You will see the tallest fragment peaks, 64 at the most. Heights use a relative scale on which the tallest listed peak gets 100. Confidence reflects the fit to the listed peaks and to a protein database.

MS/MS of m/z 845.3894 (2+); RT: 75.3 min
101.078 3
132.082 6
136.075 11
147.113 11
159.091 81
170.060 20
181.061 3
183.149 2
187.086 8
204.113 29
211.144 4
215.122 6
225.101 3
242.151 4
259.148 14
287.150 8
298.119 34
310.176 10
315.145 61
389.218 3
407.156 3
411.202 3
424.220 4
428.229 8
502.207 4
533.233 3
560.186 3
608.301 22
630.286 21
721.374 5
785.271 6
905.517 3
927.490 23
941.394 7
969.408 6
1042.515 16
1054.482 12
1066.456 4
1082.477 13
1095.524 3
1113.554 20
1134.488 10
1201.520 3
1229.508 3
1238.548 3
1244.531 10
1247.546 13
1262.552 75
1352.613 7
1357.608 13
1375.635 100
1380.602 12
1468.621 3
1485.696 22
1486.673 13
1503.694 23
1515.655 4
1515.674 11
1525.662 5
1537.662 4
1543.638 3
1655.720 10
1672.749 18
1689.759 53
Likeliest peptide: WQIC[Methylthio]ADAILPSNYK with a sodium ion in place of a proton (+21.982 Da) (unlocalised) (0.90)
From protein: Vitellogenin (E1AW13)
Observed mass: 1688.764 Da
Assigned peaks:
101.078 3 unassigned
132.082 6 unassigned
136.075 11 imm. Y
147.113 11 y1
159.091 81 imm. W
170.060 20 unassigned
181.061 3 unassigned
183.149 2 internal-LP-CO
187.086 8 unassigned
204.113 29 unassigned
211.144 4 internal-LP
215.122 6 unassigned
225.101 3 unassigned
242.151 4 internal-QI
259.148 14 unassigned
287.150 8 a2
298.119 34 b2-NH3
310.176 10 y2
315.145 61 b2
389.218 3 unassigned
407.156 3 unassigned
411.202 3 b3-NH3
424.220 4 y3
428.229 8 b3
502.207 4 unassigned
533.233 3 unassigned
560.186 3 unassigned
608.301 22 y5
630.286 21 unassigned
721.374 5 unassigned
785.271 6 b6
905.517 3 y8
927.490 23 unassigned
941.394 7 unassigned
969.408 6 unassigned
1042.515 16 y9
1054.482 12 a9
1066.456 4 unassigned
1082.477 13 b9
1095.524 3 unassigned
1113.554 20 y10
1134.488 10 unassigned
1201.520 3 unassigned
1229.508 3 unassigned
1238.548 3 unassigned
1244.531 10 y11-H2O
1247.546 13 unassigned
1262.552 75 y11
1352.613 7 a12
1357.608 13 unassigned
1375.635 100 y12
1380.602 12 b12
1468.621 3 unassigned
1485.696 22 y13-H2O
1486.673 13 y13-NH3
1503.694 23 y13
1515.655 4 unassigned
1515.674 11 unassigned
1525.662 5 b13-H2O
1537.662 4 unassigned
1543.638 3 unassigned
1655.720 10 unassigned
1672.749 18 unassigned
1689.759 53 unassigned

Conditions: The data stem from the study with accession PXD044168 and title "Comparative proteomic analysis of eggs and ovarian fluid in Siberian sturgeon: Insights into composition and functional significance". The sample analysed here came from Acipenser baerii. Peptides were generated by digestion with trypsin. Data acquired on Orbitrap Exploris 480.